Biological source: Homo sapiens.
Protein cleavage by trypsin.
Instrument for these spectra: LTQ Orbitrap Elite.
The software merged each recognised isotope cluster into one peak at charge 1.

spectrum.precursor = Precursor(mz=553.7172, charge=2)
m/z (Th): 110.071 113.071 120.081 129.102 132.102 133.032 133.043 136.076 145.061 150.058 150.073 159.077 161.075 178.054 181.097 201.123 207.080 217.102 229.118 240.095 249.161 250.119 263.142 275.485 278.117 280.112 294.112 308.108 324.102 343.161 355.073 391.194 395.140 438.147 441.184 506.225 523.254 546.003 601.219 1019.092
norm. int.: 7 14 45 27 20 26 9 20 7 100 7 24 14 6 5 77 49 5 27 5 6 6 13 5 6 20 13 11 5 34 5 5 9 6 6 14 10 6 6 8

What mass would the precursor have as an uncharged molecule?
That works out to 1105.420 Da: (m/z − 1.00728) × 2.

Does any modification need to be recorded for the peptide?
Yes, the peptide carries carbamidomethylation on C5.

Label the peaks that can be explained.
120.081: imm. F
133.043: imm. C(cam)
136.076: imm. Y
145.061: int. SG
150.058: y1
201.123: a2
207.080: y2
229.118: b2
280.112: int. C(+57.02)F-CO
294.112: y3
308.108: int. C(+57.02)F
324.102: int. YC(+57.02)
343.161: b3
395.140: int. C(+57.02)FS
438.147: int. NYC(+57.02)
441.184: y4
506.225: b4

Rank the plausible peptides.
DLNYC(+57.02)FSGM (very high, 99%)

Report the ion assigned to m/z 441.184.
The ion at m/z 441.184 is y4, corresponding to the last 4 residues (FSGM), charge 1+.

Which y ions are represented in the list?
y1, y2, y3 and y4.

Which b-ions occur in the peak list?
b2, b3 and b4.